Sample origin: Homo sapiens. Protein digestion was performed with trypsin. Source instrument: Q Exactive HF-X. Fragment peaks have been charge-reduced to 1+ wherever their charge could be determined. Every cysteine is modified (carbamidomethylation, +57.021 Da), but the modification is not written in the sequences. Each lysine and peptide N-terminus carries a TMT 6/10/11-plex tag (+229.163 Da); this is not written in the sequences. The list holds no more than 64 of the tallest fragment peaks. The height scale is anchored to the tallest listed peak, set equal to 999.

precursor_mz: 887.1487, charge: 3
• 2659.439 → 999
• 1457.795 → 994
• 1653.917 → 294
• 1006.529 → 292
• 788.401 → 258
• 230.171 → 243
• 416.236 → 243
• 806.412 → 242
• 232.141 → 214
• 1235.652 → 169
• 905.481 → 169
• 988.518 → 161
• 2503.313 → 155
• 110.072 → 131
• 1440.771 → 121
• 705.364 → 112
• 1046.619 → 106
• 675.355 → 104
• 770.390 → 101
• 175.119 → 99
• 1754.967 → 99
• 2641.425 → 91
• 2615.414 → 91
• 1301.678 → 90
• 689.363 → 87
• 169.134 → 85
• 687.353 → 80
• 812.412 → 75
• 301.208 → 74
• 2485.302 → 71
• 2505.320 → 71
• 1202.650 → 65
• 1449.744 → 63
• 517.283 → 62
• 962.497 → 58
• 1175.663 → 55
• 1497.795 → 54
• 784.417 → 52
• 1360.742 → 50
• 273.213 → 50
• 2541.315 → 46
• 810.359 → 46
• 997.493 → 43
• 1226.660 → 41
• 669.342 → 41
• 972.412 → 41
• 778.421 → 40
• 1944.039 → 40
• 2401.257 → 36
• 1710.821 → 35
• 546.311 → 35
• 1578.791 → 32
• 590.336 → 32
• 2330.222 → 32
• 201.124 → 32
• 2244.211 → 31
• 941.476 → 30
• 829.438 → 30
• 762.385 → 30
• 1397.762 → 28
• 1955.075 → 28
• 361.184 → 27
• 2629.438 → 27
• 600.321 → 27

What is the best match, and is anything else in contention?
ADTTSTVTPVPGQEKGSALEGR
Confidence: 99%
Close rivals: none in contention

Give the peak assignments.
175.119 [y1], 232.141 [y2], 361.184 [y3], 689.363 [y7], 1046.619 [y8], 1175.663 [y9], 1360.742 [y11], 1457.795 [y12], 1653.917 [y14], 1754.967 [y15], 1955.075 [y17], 2244.211 [y20], 301.208 [b1], 416.236 [b2], 517.283 [b3], 705.364 [b5], 806.412 [b6], 905.481 [b7], 1006.529 [b8], 1202.650 [b10], 1440.771 [y12-NH3], 600.321 [b4-H2O], 687.353 [b5-H2O], 788.401 [b6-H2O], 988.518 [b8-H2O], 273.213 [a1], 778.421 [a6], 2659.439 [prec], 201.124 [internal TV], 230.171 [intact tag]

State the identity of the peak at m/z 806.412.
At m/z 806.412 the ion is b6, which denotes the first 6 residues (ADTTST), charge 1+.

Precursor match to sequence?
theoretical_mz=887.1483; error=+0.5 ppm.

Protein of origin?
Histone-lysine N-methyltransferase EHMT1 (EHMT1, Q9H9B1), residues 645 to 666.

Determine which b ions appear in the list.
b1, b2, b3, b5, b6, b7, b8 and b10.